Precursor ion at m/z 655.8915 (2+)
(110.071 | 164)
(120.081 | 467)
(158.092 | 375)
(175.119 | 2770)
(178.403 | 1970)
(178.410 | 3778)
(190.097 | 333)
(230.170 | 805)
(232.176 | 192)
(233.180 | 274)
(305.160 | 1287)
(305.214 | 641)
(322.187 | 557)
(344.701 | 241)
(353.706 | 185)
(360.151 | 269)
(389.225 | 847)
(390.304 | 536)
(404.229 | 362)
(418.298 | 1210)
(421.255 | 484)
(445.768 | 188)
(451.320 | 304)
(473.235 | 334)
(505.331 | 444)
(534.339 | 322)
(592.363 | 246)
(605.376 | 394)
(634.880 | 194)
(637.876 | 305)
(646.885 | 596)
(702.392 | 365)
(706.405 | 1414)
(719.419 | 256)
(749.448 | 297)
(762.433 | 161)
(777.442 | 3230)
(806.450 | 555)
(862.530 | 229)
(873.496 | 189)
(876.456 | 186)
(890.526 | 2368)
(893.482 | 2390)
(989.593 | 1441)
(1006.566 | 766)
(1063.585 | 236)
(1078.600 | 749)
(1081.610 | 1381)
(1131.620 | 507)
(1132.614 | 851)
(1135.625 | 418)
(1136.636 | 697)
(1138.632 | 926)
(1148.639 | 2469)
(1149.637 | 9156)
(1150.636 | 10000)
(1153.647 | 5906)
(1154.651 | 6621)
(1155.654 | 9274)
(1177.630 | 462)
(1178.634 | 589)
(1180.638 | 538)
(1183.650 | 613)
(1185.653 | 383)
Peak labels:
  175.119 y1
  322.187 y2
  421.255 y3
  534.339 y4
  605.376 y5
  719.419 y6
  806.450 y7
  893.482 y8
  418.298 b1
  505.331 b2
  592.363 b3
  706.405 b4
  777.442 b5
  890.526 b6
  989.593 b7
  158.092 y1-NH3
  305.160 y2-NH3
  404.229 y3-NH3
  702.392 y6-NH3
  876.456 y8-NH3
  873.496 b6-NH3
  390.304 a1
  749.448 a5
  862.530 a6
  646.885 precursor-H2O(2+)
  360.151 SSNA internal
  120.081 F immonium
  305.214 cleaved tag
Sequence: (tmtpro)-LSSNALVFR - 99%
Modified residues: a TMTpro tag on the N-terminus
Chemical formula: C53[13C]7H100N14[15N]2O16
Explained intensity: 28%
Backbone bonds with an ion: 8 of 8
Taxon: Homo sapiens

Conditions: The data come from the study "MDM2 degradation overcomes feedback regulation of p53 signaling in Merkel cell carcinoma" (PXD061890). The biological source of the sample is Homo sapiens. For digestion, trypsin was used. Instrument and fragmentation method: Orbitrap Fusion Lumos, HCD.